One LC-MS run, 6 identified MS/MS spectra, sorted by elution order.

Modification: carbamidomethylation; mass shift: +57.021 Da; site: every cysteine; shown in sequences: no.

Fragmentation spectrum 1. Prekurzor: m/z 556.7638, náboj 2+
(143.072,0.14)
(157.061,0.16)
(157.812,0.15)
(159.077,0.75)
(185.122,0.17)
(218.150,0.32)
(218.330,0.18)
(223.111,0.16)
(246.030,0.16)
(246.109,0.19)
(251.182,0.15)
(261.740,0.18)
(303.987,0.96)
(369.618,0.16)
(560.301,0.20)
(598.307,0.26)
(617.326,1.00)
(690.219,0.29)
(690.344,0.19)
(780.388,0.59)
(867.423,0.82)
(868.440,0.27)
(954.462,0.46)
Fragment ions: b2 = 159.077, y2 = 218.150, b3 = 246.109, y5 = 560.301, y6 = 617.326, y7 = 780.388, y8 = 867.423, y9 = 954.462
Proposed sequence: TGSSYGNVEAK
Certainty: 0.99
Theoretical neutral mass: 1111.5146 Da | Share of listed intensity explained: 55% | Precursor neutral mass: 1111.513 Da

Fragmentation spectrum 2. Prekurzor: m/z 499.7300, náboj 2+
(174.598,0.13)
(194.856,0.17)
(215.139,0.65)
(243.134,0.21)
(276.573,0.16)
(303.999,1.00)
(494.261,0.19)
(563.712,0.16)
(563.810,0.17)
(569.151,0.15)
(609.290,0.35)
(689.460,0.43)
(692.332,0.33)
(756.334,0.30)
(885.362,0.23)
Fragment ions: a2 = 215.139, b2 = 243.134, y4 = 494.261, y5 = 609.290, y6 = 756.334, y7 = 885.362
Proposed sequence: LEM(ox)DSM(ox)LK
Certainty: 0.99
Theoretical neutral mass: 997.4460 Da | Share of listed intensity explained: 42% | Precursor neutral mass: 997.445 Da

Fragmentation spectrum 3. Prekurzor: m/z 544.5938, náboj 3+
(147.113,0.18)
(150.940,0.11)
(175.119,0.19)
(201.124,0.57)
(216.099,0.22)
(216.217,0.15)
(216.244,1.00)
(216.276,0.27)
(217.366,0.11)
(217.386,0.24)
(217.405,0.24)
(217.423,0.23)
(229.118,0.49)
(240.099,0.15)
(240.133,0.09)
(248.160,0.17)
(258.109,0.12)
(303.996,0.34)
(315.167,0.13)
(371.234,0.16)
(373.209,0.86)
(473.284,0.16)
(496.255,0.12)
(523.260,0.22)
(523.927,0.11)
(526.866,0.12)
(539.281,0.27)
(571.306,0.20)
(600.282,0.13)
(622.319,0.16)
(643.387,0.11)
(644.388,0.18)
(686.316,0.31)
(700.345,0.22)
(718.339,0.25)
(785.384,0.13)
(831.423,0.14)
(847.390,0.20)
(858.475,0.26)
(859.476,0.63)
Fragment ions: y1 = 147.113, b2-H2O = 240.133, y2 = 248.160, b3 = 371.234, prec-CH4SO³⁺ = 523.260, y4 = 539.281, b5 = 571.306, y5-CH4SO = 622.319, y5 = 686.316, b6 = 700.345, y6 = 785.384, b7 = 847.390
Proposed sequence: KEIAEEM(ox)VM(ox)YQTK
Certainty: 0.99
Theoretical neutral mass: 1630.7582 Da | Share of listed intensity explained: 23% | Precursor neutral mass: 1630.760 Da

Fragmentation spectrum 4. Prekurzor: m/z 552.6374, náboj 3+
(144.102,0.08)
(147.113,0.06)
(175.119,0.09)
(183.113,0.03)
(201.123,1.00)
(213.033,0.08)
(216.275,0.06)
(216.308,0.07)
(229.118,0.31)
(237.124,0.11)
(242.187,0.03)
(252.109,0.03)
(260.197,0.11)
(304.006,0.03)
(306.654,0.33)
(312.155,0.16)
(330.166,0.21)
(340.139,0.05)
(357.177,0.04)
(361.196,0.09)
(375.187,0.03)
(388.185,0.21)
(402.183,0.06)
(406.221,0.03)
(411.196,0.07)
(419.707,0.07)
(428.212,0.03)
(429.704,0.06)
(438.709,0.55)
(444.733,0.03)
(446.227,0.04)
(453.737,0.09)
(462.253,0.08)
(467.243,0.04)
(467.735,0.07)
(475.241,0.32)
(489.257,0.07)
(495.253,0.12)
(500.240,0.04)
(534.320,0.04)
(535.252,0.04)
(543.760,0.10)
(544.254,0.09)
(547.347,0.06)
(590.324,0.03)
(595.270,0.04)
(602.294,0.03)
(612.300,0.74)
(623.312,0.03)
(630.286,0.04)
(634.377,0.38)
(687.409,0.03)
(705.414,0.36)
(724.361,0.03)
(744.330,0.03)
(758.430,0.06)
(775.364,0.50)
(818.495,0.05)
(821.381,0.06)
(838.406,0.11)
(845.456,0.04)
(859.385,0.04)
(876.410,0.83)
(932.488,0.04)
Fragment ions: y1 = 147.113, b2 = 242.187, y2 = 260.197, b7-NH3²⁺ = 411.196, b7²⁺ = 419.707, b8-H2O²⁺ = 467.243, b8-NH3²⁺ = 467.735, y5 = 547.347, b5 = 623.312, y6 = 634.377, y7-H2O = 687.409, y7 = 705.414, b6 = 724.361, y8 = 818.495, b7-NH3 = 821.381, b7 = 838.406
Proposed sequence: LKHEDTNLASSSIIK
Certainty: 0.98
Theoretical neutral mass: 1654.8890 Da | Share of listed intensity explained: 18% | Precursor neutral mass: 1654.890 Da

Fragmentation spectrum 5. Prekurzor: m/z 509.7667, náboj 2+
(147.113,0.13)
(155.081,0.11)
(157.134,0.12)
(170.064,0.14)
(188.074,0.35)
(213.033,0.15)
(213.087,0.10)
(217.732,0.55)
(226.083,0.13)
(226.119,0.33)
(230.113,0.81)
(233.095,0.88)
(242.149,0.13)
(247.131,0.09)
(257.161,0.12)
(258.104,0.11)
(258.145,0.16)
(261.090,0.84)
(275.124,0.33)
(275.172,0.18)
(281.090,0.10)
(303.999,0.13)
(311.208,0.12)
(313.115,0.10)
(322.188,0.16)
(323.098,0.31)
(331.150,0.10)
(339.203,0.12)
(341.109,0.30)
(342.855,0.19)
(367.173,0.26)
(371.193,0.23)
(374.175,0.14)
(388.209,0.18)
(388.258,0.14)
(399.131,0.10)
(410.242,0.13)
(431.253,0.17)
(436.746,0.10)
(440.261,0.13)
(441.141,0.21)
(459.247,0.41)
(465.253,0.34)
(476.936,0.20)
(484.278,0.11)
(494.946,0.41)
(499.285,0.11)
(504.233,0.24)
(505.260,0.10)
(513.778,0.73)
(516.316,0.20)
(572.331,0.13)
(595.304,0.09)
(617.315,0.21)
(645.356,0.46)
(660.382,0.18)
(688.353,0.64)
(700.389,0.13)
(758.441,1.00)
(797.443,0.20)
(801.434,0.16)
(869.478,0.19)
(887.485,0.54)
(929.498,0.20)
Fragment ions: y1 = 147.113, a2 = 233.095, y2-H2O = 257.161, y2-NH3 = 258.145, b2 = 261.090, y2 = 275.172, internal-LEQ = 371.193, b3 = 374.175, y3 = 388.258, internal-LEQL = 484.278, y4-NH3 = 499.285, y4 = 516.316, y5 = 645.356, y6 = 758.441, y7-H2O = 869.478, y7 = 887.485
Proposed sequence: MELEQLQK
Certainty: 0.99
Theoretical neutral mass: 1017.5165 Da | Share of listed intensity explained: 33% | Precursor neutral mass: 1017.519 Da

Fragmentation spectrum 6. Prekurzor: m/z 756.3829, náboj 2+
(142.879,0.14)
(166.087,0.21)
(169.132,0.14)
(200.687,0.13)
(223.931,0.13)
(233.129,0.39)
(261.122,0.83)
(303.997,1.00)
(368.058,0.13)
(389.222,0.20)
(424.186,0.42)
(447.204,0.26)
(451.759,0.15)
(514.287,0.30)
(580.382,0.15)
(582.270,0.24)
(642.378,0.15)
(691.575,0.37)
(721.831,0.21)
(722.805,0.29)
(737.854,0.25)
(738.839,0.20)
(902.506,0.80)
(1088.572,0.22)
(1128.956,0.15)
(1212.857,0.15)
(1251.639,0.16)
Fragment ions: a2 = 233.129, b2 = 261.122, b3 = 424.186, internal-PYW = 447.204, y8²⁺ = 451.759, y5 = 514.287, y6 = 642.378, y8 = 902.506, y9 = 1088.572, y10 = 1251.639
Proposed sequence: YPYWPYKPVADL
Certainty: 0.90
Theoretical neutral mass: 1510.7497 Da | Share of listed intensity explained: 47% | Precursor neutral mass: 1510.751 Da

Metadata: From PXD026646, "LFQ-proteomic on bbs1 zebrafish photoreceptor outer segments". This sample is of Danio rerio origin. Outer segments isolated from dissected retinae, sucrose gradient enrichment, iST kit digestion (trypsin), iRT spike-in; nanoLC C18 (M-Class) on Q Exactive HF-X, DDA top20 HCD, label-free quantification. Sample conditions: material: photoreceptor outer segments (retina); genotype: wild type sibling; time: adult, 5 months; extract: sucrose gradient enriched outer segments. For digestion, trypsin was used. Spectra were acquired by HCD fragmentation.